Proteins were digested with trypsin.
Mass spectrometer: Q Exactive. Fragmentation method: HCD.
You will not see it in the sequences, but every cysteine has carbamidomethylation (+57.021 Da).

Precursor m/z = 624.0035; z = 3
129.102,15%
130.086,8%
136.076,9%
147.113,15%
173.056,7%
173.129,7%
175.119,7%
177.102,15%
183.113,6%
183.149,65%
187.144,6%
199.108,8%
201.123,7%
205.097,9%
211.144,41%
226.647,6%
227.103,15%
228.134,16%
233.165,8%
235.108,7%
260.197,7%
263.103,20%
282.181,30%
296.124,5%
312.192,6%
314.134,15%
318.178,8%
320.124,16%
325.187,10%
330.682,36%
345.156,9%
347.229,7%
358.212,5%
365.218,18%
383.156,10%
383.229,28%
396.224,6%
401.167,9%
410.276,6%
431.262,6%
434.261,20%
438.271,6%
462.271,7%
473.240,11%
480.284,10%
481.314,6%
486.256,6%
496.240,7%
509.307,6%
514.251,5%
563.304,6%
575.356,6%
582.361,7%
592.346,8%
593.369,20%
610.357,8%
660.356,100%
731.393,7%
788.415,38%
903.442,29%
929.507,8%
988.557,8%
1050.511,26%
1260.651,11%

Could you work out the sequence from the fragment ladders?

The precursor ion at m/z 624.0035 carries charge 3+, so its neutral mass is 1868.989 Da.

y ladder as read from the C-terminus, with water plus a proton (19.018) as the base:
y1 147.113: +128.095 = K
y2 260.197: +113.084 = L/I
y3 347.229: +87.032 = S
y4 434.261: +87.032 = S
y5 563.304: +129.043 = E
y6 660.356: +97.052 = P
y7 731.393: +71.037 = A
y8 788.415: +57.022 = G
y9 903.442: +115.027 = D
y10 1050.511: +147.069 = F
y12 1260.651: +210.140 = a gap consistent with L/I + P
Step from the final y ion to the whole peptide (MH+): 609.34 = an unresolved gap

Reading from the N-terminal end, the b series starts at a proton (1.007):
b(n) 228.134: +227.127 = a gap consistent with A + R, or L/I + N, or Q + V
b(n) 325.187: +97.053 = P
b(n) 438.271: +113.084 = L/I
b(n) 509.307: +71.036 = A
b(n) 610.357: +101.050 = T

Sequence with mass gaps: [gap 227.127]PLAT[gap 210.140]FDGAPESSLK. Leu and Ile weigh the same, so both are written L.

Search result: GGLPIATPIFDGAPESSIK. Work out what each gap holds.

- GGL: calculated 227.127, observed 227.127
- PI: calculated 210.137, observed 210.140
Total: 1868.988 Da calculated, 1868.989 Da from the precursor.

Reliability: firm
Assignments: 129.102 y1-H2O; 130.086 y1-NH3; 147.113 y1; 173.056 internal-DG; 173.129 internal-SI-CO; 183.113 internal-SI-H2O; 183.149 internal-LP-CO; 199.108 internal-TP; 201.123 internal-SI; 211.144 internal-LP; 227.103 internal-PE; 228.134 b3; 235.108 internal-FD-CO; 260.197 y2; 263.103 internal-FD; 282.181 internal-PIA; 296.124 internal-PES-H2O; 312.192 internal-TPI; 314.134 internal-PES; 320.124 internal-FDG; 325.187 b4; 330.682 y6 2+; 347.229 y3; 358.212 internal-PIF; 383.229 internal-PIAT; 401.167 internal-PESS; 410.276 a5; 434.261 y4; 438.271 b5; 473.240 internal-PIFD; 480.284 internal-PIATP; 481.314 a6; 509.307 b6; 514.251 internal-PESSI; 563.304 y5; 582.361 a7; 592.346 b7-H2O; 593.369 internal-PIATPI; 610.357 b7; 660.356 y6; 731.393 y7; 788.415 y8; 903.442 y9; 1050.511 y10; 1260.651 y12